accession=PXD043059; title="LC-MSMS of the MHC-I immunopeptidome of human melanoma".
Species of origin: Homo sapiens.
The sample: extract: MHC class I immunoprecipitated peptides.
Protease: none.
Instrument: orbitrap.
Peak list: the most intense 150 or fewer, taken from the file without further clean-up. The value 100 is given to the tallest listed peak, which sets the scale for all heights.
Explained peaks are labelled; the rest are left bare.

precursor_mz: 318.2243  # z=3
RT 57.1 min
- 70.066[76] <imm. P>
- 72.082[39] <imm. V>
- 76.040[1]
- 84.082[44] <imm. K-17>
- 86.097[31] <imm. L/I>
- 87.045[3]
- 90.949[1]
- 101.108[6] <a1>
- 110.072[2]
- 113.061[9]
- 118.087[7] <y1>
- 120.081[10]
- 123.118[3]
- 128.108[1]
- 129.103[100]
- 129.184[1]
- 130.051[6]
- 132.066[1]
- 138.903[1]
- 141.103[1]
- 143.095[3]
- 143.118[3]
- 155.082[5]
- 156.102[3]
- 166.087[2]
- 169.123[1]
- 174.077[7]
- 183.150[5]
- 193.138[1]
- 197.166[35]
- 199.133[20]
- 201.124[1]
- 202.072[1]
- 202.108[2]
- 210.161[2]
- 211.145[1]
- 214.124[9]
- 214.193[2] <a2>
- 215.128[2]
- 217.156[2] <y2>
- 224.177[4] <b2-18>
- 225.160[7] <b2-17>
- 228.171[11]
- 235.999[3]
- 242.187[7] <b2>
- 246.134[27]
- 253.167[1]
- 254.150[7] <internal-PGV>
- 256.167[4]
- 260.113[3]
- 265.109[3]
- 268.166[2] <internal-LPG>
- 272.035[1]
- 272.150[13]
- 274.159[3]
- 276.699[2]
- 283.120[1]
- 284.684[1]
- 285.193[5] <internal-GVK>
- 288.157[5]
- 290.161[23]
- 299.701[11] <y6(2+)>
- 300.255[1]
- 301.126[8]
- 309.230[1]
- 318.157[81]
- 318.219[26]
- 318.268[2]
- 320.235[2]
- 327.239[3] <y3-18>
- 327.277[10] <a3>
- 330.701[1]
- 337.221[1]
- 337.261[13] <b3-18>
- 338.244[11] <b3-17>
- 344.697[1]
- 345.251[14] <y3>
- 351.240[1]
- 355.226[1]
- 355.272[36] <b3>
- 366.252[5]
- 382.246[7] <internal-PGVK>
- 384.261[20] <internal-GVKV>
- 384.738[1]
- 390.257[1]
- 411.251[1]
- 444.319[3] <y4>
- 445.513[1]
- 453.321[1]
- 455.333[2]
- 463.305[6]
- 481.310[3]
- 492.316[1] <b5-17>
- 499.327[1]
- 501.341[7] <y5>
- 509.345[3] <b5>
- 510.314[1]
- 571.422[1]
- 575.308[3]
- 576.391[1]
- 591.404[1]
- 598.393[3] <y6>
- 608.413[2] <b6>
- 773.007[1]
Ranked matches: {"KILPGVKVV": "99%"}
PTMs: none | Bond coverage: 7 of 8 | Source protein: Disco-interacting protein 2 homolog B (DIP2B, Q9P265) | Organism: Homo sapiens | Residues the ladder does not order: K1-I2